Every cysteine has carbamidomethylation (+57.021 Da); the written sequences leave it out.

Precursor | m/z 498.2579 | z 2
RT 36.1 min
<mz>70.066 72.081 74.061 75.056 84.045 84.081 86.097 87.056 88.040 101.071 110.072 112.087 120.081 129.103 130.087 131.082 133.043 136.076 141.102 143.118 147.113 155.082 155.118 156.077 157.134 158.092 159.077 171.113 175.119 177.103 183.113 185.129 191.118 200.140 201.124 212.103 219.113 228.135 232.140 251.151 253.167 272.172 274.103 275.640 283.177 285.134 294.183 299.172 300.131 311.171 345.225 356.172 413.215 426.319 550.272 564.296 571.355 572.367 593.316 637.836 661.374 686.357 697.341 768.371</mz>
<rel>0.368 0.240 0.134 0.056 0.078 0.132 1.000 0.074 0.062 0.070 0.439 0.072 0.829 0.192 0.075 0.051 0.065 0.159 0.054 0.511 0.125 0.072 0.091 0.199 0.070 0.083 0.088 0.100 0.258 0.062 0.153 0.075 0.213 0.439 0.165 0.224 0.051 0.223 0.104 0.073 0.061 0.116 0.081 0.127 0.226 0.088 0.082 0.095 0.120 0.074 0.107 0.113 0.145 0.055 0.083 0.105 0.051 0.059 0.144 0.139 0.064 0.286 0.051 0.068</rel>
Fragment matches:
- 156.077: y1+
- 300.131: y3+
- 413.215: y4+
- 550.272: y5+
- 275.640: y5++
- 697.341: y6+
- 228.135: b2+
- 299.172: b3+
- 87.056: a1+
- 200.140: a2+
- 356.172: int AFH
- 86.097: imm L/I
- 110.072: imm H
- 120.081: imm F
ID: NLAFHLSGH
Conf.: 80%
Neutral mass: 994.501 Da

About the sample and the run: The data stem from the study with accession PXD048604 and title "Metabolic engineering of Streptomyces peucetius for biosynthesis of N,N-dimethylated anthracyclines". The material is from Streptomyces peucetius subsp. caesius. Proteolysis was carried out with trypsin. Acquisition details: instrument Q Exactive HF, fragmentation HCD.